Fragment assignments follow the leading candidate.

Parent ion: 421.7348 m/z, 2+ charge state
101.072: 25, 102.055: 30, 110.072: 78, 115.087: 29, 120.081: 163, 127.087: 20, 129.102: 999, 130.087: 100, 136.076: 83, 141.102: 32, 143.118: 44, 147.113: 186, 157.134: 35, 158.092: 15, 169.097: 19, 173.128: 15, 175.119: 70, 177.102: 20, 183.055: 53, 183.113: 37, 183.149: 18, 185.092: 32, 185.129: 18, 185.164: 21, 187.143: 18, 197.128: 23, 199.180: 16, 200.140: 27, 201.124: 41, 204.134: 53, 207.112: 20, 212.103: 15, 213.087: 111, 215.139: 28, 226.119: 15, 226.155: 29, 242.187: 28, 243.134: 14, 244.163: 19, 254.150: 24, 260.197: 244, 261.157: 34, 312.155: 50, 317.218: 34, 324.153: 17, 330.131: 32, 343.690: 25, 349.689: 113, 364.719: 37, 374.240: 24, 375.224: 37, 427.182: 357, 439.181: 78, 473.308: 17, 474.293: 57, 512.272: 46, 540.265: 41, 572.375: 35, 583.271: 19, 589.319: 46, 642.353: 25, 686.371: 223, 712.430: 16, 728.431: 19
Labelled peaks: [(147.11, "y1 +K"), (260.20, "y2 +I"), (375.22, "y3 +D"), (474.29, "y4 +V"), (589.32, "y5 +D"), (686.37, "y6 +P"), (343.69, "y6²⁺"), (254.15, "b2 +(+57.02)-VP"), (583.27, "b5 +DVD"), (130.09, "y1-NH3"), (242.19, "y2-H2O"), (129.10, "a1"), (226.16, "a2"), (185.09, "int(PD-CO)"), (213.09, "int(PD)"), (312.16, "int(PDV)"), (330.13, "int(DVD)"), (427.18, "int(PDVD)"), (540.27, "int(PDVDI)")]
Shortlist:
- (+57.02)-VPDVDIK (0.90)
Chemical formula: C37H63N9O13; Calculated mass: 841.4545 Da; Error: +0.6 ppm; Bond coverage: 6 of 6; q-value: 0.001; Precursor neutral mass: 841.455 Da; Order not shown by the fragments: none

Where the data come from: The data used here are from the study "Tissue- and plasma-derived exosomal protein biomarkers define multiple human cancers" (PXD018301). Organisms in this study: Homo sapiens and Mus musculus. Sample details: strain: 4T1 (breast cancer cell line); material: exosomes from cell culture supernatant; extract: sequential ultracentrifugation, tryptic digest. Digestion was done with trypsin. Tandem mass spectra were obtained by HCD.